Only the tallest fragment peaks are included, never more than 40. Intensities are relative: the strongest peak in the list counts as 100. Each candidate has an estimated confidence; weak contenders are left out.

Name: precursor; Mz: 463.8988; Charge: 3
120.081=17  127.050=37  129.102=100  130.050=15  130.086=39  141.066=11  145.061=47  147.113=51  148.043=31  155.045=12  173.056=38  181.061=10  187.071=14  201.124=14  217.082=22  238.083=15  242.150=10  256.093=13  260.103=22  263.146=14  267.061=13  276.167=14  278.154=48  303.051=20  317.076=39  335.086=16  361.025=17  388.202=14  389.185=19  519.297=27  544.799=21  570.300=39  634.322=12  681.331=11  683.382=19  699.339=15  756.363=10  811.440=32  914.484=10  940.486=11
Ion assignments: 147.113: y1; 278.154: y2; 519.297: y4; 634.322: y5; 544.799: y9++; 173.056: b2; 756.363: b7; 129.102: y1-H2O; 130.086: y1-NH3; 388.202: y3-H2O; 389.185: y3-NH3; 155.045: b2-H2O; 145.061: a2
Proposed peptides:
#1 DGEGQRIDIQMK, very high
Modified residues: none
Formula: C56H96N18O21S
Monoisotopic mass: 1388.6718 Da
Explained intensity: 47%
Bonds covered: 6 of 11
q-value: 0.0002
From protein: Filamin-B (FLNB, O75369)
Residues: 686-697
Measured neutral mass: 1388.675 Da

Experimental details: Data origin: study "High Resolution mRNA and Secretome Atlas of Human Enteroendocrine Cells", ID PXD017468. Origin (species): Homo sapiens. Sample conditions: material: organoid conditioned medium; treatment: forskolin; dose: 10 µM; time: 24 h secretion after 5 days differentiation; extract: 10 kDa filtrate, endogenous peptides. For digestion, trypsin was used. Instrument and fragmentation method: Q Exactive HF, HCD.